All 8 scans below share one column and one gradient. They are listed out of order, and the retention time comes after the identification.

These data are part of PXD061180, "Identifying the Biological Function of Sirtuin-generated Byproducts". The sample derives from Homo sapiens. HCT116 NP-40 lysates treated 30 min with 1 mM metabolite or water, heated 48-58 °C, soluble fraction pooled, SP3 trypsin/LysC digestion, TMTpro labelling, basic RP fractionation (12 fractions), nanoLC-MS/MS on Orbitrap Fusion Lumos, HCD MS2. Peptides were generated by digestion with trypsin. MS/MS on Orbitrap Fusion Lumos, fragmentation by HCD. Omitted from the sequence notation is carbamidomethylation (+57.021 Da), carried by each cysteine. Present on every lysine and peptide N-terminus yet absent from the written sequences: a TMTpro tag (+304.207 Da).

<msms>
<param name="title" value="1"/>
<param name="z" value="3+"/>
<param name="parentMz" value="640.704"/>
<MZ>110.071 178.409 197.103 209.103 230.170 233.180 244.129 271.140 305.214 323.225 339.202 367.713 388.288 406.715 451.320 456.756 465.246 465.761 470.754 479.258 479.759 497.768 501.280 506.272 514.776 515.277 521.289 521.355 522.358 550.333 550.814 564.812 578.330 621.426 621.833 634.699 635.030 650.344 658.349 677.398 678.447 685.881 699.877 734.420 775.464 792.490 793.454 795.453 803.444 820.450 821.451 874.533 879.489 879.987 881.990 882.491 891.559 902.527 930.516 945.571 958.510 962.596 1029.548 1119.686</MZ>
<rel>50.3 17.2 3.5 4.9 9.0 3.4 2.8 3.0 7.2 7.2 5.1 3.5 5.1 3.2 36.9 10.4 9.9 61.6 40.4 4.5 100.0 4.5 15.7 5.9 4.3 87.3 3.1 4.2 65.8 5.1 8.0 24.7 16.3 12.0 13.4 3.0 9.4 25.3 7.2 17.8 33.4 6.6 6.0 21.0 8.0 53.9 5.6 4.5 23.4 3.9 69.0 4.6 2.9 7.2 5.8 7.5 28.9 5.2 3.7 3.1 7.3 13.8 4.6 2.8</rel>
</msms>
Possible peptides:
1. CIVGSHAVNGVAK (prob. 99%)
Labelled peaks: 110.07 imm H | 209.10 int HA | 244.13 int VGS | 271.14 int VNG | 305.21 intact tag | 451.32 y1+ | 465.25 b1+ | 470.75 b6-H2O++ | 479.76 b6++ | 506.27 b7-H2O++ | 515.28 b7++ | 522.36 y2+ | 550.33 y8++ | 564.81 b8++ | 578.33 b2+ | 621.43 y3+ | 621.83 b9++ | 634.70 prec-H2O+++ | 635.03 prec-NH3+++ | 650.34 b10++ | 677.40 b3+ | 678.45 y4+ | 699.88 b11++ | 734.42 b4+ | 775.46 y5-NH3+ | 792.49 y5+ | 793.45 a5+ | 803.44 b5-H2O+ | 821.45 b5+ | 874.53 y6-NH3+ | 891.56 y6+ | 930.52 a6+ | 945.57 y7-NH3+ | 958.51 b6+ | 962.60 y7+ | 1029.55 b7+
RT (min): 20.6

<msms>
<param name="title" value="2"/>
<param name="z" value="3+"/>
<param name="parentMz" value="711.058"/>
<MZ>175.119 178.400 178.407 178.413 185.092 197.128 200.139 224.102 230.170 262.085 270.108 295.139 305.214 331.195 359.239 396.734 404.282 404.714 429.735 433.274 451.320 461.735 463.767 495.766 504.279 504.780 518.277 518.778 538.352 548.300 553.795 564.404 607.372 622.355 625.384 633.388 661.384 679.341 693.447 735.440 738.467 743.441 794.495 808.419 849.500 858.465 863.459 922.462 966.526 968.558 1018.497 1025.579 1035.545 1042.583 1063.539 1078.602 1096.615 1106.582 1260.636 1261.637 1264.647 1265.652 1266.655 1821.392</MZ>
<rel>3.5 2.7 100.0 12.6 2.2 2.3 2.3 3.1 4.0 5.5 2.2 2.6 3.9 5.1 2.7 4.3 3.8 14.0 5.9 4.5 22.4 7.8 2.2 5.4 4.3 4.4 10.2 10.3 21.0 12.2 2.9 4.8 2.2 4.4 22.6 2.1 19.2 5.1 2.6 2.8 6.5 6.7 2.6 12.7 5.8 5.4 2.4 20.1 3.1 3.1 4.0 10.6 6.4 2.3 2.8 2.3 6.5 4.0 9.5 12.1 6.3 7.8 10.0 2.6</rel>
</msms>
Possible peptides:
1. QDLM[Oxidation]NIAGTT[Formyl]LSSK (prob. 85%)
2. QDLM[Oxidation]NIAGT[Formyl]TLSSK (prob. 5%)
Labelled peaks, assuming the first: 305.21 intact tag | 433.27 b1+ | 451.32 y1+ | 504.78 y7-NH3++ | 538.35 y2+ | 548.30 b2+ | 607.37 y3-H2O+ | 625.38 y3+ | 633.39 a3+ | 661.38 b3+ | 738.47 y4+ | 808.42 b4+ | 849.50 y5-H2O+ | 858.47 b5-CH4SO+ | 922.46 b5+ | 968.56 y6+ | 1025.58 y7+ | 1035.55 b6+ | 1042.58 b7-CH4SO+ | 1078.60 y8-H2O+ | 1096.62 y8+ | 1106.58 b7+ | 1264.65 b9+ | 1265.65 b9+ isotope | 1266.66 b9+ 2nd isotope
RT (min): 52.5

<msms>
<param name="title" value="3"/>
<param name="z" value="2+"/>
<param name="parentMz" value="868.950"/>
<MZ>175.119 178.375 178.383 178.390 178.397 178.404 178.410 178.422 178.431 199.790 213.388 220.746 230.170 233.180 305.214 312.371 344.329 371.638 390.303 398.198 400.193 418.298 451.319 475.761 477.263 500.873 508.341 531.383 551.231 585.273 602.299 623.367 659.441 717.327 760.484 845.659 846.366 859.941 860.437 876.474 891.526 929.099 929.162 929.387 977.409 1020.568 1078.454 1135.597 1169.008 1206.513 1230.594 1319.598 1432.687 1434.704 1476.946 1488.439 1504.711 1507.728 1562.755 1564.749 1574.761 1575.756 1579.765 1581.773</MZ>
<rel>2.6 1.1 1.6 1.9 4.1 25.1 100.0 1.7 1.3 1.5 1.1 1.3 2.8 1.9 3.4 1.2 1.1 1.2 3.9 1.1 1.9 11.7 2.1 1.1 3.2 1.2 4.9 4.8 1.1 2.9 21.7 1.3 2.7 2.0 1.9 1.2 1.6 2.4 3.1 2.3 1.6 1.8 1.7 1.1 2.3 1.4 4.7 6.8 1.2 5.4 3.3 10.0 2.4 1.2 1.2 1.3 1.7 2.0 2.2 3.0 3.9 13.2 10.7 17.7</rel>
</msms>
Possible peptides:
1. LLQTMEDQGNQR (prob. 99%)
Labelled peaks: 175.12 y1+ | 305.21 intact tag | 390.30 a1+ | 400.19 y3-NH3+ | 418.30 b1+ | 531.38 b2+ | 585.27 y5-NH3+ | 602.30 y5+ | 659.44 b3+ | 717.33 y6+ | 760.48 b4+ | 846.37 y7+ | 859.94 prec-H2O++ | 860.44 prec-NH3++ | 891.53 b5+ | 977.41 y8+ | 1020.57 b6+ | 1078.45 y9+ | 1135.60 b7+ | 1206.51 y10+ | 1319.60 y11+ | 1434.70 b10+
RT (min): 34.5

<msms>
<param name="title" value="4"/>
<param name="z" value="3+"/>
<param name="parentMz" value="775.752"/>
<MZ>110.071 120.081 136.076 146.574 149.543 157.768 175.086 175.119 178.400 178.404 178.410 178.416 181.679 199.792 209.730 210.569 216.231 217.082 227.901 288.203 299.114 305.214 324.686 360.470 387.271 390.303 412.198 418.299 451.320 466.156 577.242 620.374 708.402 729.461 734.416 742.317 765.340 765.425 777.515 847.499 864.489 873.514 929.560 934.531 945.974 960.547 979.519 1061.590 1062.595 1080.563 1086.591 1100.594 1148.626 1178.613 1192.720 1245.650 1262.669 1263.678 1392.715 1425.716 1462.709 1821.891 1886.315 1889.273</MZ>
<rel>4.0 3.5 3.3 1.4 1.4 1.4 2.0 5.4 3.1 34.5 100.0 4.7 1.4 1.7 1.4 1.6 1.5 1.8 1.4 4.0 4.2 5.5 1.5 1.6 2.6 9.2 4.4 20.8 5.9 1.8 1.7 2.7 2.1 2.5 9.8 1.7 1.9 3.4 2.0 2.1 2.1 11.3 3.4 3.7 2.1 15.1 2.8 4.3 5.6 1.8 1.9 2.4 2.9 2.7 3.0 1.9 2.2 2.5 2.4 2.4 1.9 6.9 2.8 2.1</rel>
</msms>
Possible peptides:
1. IW[Oxidation]NLSENSTSGSTQLVLR (prob. 90%)
Labelled peaks: 175.12 y1+ | 288.20 y2+ | 305.21 intact tag | 387.27 y3+ | 390.30 a1+ | 418.30 b1+ | 620.37 b2+ | 729.46 y6+ | 734.42 b3+ | 847.50 b4+ | 873.51 y8+ | 934.53 b5+ | 960.55 y9+ | 1061.59 y10+ | 1062.60 y10+ isotope | 1148.63 y11+ | 1245.65 y12-NH3+ | 1262.67 y12+ | 1263.68 y12+ isotope
RT (min): 71.2

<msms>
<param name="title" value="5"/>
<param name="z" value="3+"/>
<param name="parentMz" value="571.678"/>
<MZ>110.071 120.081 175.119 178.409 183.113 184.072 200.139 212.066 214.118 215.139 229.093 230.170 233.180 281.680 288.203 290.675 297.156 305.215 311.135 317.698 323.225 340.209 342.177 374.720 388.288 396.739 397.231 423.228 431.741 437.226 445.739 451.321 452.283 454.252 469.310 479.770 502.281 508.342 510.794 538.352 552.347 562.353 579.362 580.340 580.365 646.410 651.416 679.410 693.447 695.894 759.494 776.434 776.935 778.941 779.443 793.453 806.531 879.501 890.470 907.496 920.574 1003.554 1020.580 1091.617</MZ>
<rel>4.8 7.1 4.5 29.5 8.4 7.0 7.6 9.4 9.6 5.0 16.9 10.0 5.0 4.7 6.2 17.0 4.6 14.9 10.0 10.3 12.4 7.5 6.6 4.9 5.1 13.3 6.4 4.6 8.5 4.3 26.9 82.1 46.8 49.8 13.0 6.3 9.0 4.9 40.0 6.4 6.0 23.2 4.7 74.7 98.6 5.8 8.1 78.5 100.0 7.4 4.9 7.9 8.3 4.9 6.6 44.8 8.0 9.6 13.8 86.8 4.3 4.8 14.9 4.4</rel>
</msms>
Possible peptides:
1. FQVNNLLEK (prob. 99%)
Labelled peaks: 120.08 imm F | 214.12 int VN | 229.09 int NN | 281.68 y2-H2O++ | 305.22 intact tag | 342.18 int QVN | 451.32 y1+ | 452.28 b1+ | 552.35 a2+ | 562.35 y2-H2O+ | 580.34 b2+ | 580.37 y2+ | 651.42 a3+ | 679.41 b3+ | 693.45 y3+ | 776.43 b4-NH3+ | 793.45 b4+ | 806.53 y4+ | 879.50 a5+ | 890.47 b5-NH3+ | 907.50 b5+ | 920.57 y5+ | 1003.55 b6-NH3+ | 1020.58 b6+
RT (min): 67.6

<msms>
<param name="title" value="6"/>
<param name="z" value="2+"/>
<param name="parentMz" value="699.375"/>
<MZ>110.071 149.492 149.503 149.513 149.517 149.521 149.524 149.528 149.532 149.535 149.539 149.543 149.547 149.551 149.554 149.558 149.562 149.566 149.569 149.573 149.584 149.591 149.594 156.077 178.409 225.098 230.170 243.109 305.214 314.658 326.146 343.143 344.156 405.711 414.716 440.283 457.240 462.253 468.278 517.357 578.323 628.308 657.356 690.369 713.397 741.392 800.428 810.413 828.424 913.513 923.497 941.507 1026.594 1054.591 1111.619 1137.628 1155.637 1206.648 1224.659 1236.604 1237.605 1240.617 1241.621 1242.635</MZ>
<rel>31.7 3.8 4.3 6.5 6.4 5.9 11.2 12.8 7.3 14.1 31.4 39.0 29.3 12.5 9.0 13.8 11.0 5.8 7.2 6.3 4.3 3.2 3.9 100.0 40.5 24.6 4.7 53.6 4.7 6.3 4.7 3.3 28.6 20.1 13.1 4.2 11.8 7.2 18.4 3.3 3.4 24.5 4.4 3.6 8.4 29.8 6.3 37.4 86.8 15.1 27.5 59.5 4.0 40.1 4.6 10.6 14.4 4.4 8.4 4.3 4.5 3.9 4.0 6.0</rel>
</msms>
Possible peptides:
1. YCLSILTSH (prob. 99%)
Labelled peaks: 110.07 imm H | 156.08 y1+ | 225.10 y2-H2O+ | 243.11 y2+ | 305.21 intact tag | 326.15 y3-H2O+ | 344.16 y3+ | 440.28 a1+ | 457.24 y4+ | 468.28 b1+ | 628.31 b2+ | 657.36 y6+ | 690.37 prec-H2O++ | 713.40 a3+ | 741.39 b3+ | 800.43 a4+ | 810.41 b4-H2O+ | 828.42 b4+ | 913.51 a5+ | 923.50 b5-H2O+ | 941.51 b5+ | 1026.59 a6+ | 1054.59 b6+ | 1137.63 b7-H2O+ | 1155.64 b7+ | 1224.66 b8-H2O+
RT (min): 53.4

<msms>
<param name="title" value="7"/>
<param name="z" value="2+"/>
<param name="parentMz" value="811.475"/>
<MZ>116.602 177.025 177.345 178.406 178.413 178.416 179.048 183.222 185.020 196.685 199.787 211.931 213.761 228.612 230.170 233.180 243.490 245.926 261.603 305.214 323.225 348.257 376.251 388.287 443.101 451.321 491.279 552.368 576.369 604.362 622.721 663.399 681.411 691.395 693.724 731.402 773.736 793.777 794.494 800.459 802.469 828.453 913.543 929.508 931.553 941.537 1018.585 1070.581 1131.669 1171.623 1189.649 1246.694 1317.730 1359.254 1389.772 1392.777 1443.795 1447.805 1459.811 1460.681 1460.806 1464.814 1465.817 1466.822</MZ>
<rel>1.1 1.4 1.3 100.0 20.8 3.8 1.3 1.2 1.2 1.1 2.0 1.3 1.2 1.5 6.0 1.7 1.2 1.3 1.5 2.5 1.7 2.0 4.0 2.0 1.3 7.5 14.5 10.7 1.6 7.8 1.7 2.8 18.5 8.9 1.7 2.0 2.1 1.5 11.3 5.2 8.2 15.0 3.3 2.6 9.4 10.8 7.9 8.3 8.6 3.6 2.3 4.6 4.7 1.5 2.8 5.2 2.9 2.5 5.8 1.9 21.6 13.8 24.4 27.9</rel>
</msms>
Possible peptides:
1. ADLSHIETK (prob. 99%)
Labelled peaks: 305.21 intact tag | 348.26 a1+ | 376.25 b1+ | 451.32 y1+ | 491.28 b2+ | 552.37 y2+ | 576.37 a3+ | 604.36 b3+ | 663.40 y3-H2O+ | 681.41 y3+ | 691.40 b4+ | 794.49 y4+ | 800.46 a5+ | 802.47 prec-H2O++ | 828.45 b5+ | 913.54 y5-H2O+ | 931.55 y5+ | 941.54 b6+ | 1018.59 y6+ | 1070.58 b7+ | 1131.67 y7+ | 1171.62 b8+ | 1246.69 y8+
RT (min): 21.6

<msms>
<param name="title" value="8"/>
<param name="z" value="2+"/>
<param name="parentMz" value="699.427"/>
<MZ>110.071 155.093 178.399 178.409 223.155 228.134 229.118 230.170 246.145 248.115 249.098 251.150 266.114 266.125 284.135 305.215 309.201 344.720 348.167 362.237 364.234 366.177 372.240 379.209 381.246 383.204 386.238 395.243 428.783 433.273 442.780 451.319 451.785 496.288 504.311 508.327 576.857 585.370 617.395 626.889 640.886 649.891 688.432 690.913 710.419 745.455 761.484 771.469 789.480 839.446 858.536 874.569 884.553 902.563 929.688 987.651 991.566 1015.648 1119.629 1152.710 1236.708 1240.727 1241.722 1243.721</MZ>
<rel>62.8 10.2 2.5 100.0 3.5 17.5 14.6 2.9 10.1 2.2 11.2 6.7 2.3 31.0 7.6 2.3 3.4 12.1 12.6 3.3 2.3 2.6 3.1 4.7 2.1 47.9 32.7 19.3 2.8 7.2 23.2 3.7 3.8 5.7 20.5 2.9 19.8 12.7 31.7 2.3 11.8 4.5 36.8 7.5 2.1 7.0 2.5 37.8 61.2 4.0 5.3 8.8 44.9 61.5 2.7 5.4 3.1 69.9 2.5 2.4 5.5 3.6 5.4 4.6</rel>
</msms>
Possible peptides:
1. GAALATLIHQV (prob. 99%)
Labelled peaks: 110.07 imm H | 223.16 int IH-CO | 228.13 y2-H2O+ | 229.12 y2-NH3+ | 246.15 y2+ | 251.15 int IH | 266.13 int HQ | 305.22 intact tag | 362.24 b1+ | 364.23 int LIH | 366.18 y3-NH3+ | 379.21 int IHQ | 383.20 y3+ | 433.27 b2+ | 496.29 y4+ | 504.31 b3+ | 576.86 b9++ | 617.40 b4+ | 640.89 b10++ | 688.43 b5+ | 690.91 prec-NH3++ | 710.42 y6+ | 761.48 a6+ | 771.47 b6-H2O+ | 789.48 b6+ | 874.57 a7+ | 884.55 b7-H2O+ | 902.56 b7+ | 987.65 a8+ | 1015.65 b8+ | 1152.71 b9+
RT (min): 72.4